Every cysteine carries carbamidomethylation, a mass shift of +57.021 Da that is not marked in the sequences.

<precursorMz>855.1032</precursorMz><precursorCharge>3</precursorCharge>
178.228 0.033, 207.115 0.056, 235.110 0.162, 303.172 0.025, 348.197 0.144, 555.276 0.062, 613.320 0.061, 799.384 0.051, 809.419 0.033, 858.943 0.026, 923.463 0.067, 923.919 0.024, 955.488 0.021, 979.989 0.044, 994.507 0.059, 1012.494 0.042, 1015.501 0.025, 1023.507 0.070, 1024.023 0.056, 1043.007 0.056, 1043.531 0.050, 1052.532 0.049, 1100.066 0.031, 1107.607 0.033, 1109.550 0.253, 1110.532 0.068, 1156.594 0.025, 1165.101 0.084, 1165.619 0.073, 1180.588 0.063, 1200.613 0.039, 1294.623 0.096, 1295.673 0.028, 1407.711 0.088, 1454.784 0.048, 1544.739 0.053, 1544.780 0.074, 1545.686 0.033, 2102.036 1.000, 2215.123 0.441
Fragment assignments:
- y2 +QR, 303.172
- y4 +YF, 613.320
- y6 +AD, 799.384
- y8 +GV, 955.488
- y9 +G, 1012.494
- y10 +P, 1109.550
- y10 2+, 555.276
- y11 +A, 1180.588
- y12 +N, 1294.623
- y13 +L, 1407.711
- y14 +H, 1544.780
- y16 2+ +TA, 858.943
- y17 2+ +E, 923.463
- y18 2+ +L, 979.989
- y19 2+ +S, 1023.507
- y22 2+ +LLG, 1165.101
- y23 2+ +A, 1200.613
- b2 +YA, 235.110
- b3 +L, 348.197
- b11, 1156.594
- b14 +LNA, 1454.784
- y20-H2O 2+, 1043.007
- y20-NH3 2+, 1043.531
- y21-NH3 2+, 1100.066
- a2, 207.115
Rank 1: YALLGSLETAHLNAPGGVADYFQR
Probability: 99%
Modified residues: none; Calculated monoisotopic mass: 2562.2867 Da; Precursor error: +0.4 ppm; Order taken from the database: L4-G5, T9-A10, G17-V18, A19-D20, Y21-F22, Q23-R24

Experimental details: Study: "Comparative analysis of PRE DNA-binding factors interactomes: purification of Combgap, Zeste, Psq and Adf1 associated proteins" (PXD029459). Sample origin: Drosophila melanogaster. Protease: trypsin. The spectra were recorded on Orbitrap Fusion Lumos.